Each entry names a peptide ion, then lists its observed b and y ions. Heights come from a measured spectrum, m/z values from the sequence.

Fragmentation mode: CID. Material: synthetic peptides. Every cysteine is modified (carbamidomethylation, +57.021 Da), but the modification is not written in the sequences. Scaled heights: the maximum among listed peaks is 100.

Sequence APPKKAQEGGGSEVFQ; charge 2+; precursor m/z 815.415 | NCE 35
266.150 [2.0][b3] 294.145 [10.0][y2] 393.213 [3.0][y3] 394.245 [4.0][b4] 425.743 [2.0][b8²⁺] 454.253 [2.0][b9²⁺] 511.275 [3.0][b11²⁺] 522.256 [7.0][y4]
554.791 [2.0][b12²⁺] 593.377 [11.0][b6] 609.288 [2.0][y5] 619.312 [12.0][b13²⁺] 666.309 [3.0][y6] 668.846 [67.0][b14²⁺] 682.844 [3.0][y13²⁺] 721.436 [11.0][b7]
723.331 [8.0][y7] 731.370 [48.0][y14²⁺] 742.381 [100.0][b15²⁺] 779.897 [40.0][y15²⁺] 780.352 [42.0][y8] 850.478 [22.0][b8] 907.500 [7.0][b9] 909.395 [7.0][y9]
964.521 [5.0][b10] 1021.543 [6.0][b11] 1037.453 [6.0][y10] 1108.491 [11.0][y11] 1236.585 [10.0][y12] 1237.617 [13.0][b13] 1336.686 [21.0][b14] 1364.680 [8.0][y13]
1461.733 [21.0][y14] 1483.754 [6.0][b15]

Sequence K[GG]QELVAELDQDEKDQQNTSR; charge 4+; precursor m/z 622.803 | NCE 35
239.124 [1.0][y4²⁺] 262.151 [1.0][y2] 303.154 [2.0][y5²⁺] 356.703 [3.0][b5²⁺] 363.199 [5.0][y3] 367.183 [1.0][y6²⁺] 371.204 [2.0][b2] 392.222 [6.0][b6²⁺]
450.208 [3.0][y11³⁺] 456.743 [27.0][b7²⁺] 477.242 [22.0][y4] 488.744 [11.0][y8²⁺] 500.246 [2.0][b3] 513.285 [39.0][b8²⁺] 526.245 [20.0][y13³⁺] 547.609 [4.0][b13³⁺]
553.265 [14.0][y9²⁺] 569.259 [8.0][y14³⁺] 570.798 [20.0][b9²⁺] 585.951 [8.0][b14³⁺] 592.938 [24.0][y15³⁺] 605.300 [13.0][y5] 610.779 [18.0][y10²⁺] 613.330 [8.0][b4]
628.638 [3.0][b15³⁺] 634.828 [5.0][b10²⁺] 671.324 [29.0][b16³⁺] 674.808 [26.0][y11²⁺] 692.341 [8.0][b11²⁺] 706.670 [1.0][y18³⁺] 709.338 [8.0][b17³⁺] 712.399 [21.0][b5]
732.321 [100.0][y12²⁺] 743.021 [8.0][b18³⁺] 756.862 [6.0][b12²⁺] 772.031 [2.0][b19³⁺] 783.436 [11.0][b6] 788.864 [19.0][y13²⁺] 820.910 [3.0][b13²⁺] 848.386 [1.0][y7]
853.385 [10.0][y14²⁺] 878.423 [6.0][b14²⁺] 888.903 [15.0][y15²⁺] 912.479 [17.0][b7] 942.453 [6.0][b15²⁺] 1006.482 [1.0][b16²⁺] 1025.563 [3.0][b8] 1140.589 [2.0][b9]

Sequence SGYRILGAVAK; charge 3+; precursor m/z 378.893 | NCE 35
145.061 [9.0][b2] 147.113 [2.0][y1] 218.150 [3.0][y2] 223.142 [3.0][y5²⁺] 232.616 [1.0][b4²⁺] 279.684 [8.0][y6²⁺] 289.158 [5.0][b5²⁺] 308.124 [1.0][b3]
317.218 [8.0][y3] 345.700 [42.0][b6²⁺] 388.255 [4.0][y4] 409.730 [3.0][b8²⁺] 414.277 [11.0][y8²⁺] 445.277 [79.0][y5] 459.264 [4.0][b9²⁺] 464.225 [4.0][b4]
494.782 [1.0][b10²⁺] 495.808 [100.0][y9²⁺] 524.319 [36.0][y10²⁺] 558.361 [7.0][y6] 577.309 [9.0][b5] 690.393 [3.0][b6]

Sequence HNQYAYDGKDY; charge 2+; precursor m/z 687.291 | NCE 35
252.109 [6.0][b2] 297.108 [3.0][y2] 380.168 [2.0][b3] 416.180 [2.0][y7²⁺] 425.203 [3.0][y3] 446.683 [2.0][b7²⁺] 482.225 [20.0][y4] 539.241 [4.0][b9²⁺]
543.231 [7.0][b4] 597.251 [100.0][y5] 614.268 [16.0][b5] 618.762 [2.0][y10²⁺] 760.315 [10.0][y6] 777.331 [20.0][b6] 831.352 [9.0][y7] 892.358 [43.0][b7]
949.380 [14.0][b8] 994.415 [8.0][y8] 1077.475 [9.0][b9] 1122.474 [7.0][y9] 1236.517 [9.0][y10]